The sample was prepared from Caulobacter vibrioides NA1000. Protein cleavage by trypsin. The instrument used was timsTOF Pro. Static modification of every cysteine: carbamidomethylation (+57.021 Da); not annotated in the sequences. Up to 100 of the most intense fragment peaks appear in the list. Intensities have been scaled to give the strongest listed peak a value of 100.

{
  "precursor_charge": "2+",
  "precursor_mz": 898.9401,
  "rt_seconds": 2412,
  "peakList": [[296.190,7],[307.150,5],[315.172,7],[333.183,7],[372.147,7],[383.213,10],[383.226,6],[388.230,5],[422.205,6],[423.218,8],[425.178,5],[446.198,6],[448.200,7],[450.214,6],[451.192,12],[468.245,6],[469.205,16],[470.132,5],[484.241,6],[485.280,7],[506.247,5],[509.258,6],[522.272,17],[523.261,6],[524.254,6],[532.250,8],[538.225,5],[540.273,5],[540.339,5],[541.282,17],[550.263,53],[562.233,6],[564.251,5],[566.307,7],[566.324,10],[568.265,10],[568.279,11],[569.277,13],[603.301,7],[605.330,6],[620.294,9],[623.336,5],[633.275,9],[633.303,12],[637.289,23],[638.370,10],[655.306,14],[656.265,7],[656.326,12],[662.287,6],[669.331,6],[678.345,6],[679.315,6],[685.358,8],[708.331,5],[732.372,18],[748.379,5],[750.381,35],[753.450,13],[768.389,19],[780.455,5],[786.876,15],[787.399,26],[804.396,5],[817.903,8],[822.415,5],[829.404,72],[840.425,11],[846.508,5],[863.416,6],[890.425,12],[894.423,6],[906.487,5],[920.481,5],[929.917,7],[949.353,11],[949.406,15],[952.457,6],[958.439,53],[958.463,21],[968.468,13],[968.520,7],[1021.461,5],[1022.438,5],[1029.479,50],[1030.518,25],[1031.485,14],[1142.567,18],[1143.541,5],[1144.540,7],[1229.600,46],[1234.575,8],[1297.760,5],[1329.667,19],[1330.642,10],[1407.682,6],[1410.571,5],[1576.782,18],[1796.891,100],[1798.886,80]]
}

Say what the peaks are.
448.200: y4, 633.275: y7 +AGG, 829.404: y9 +PV, 958.439: y10 +E, 1029.479: y11 +A, 1142.567: y12 +I, 1229.600: y13 +S, 1576.782: y16 +FTV, 469.205: b4, 568.279: b5 +V, 655.306: b6 +S, 768.389: b7 +I, 968.468: b9 +AE, 315.172: y3-H2O, 506.247: y11-H2O 2+, 656.326: y14-NH3 2+, 451.192: b4-H2O, 550.263: b5-H2O, 637.289: b6-H2O, 750.381: b7-H2O, 890.425: p-NH3 2+

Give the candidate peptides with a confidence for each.
YGFTVSIAEPVAGGDGEK
Certainty: 0.99

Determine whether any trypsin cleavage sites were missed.
No.

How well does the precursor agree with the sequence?
The error is +1.6 ppm, given a calculated m/z of 898.9387.

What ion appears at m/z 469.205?
m/z 469.205 = b4; the first 4 residues (YGFT), charge 1+.

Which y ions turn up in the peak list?
y4, y7, y9, y10, y11, y12, y13 and y16.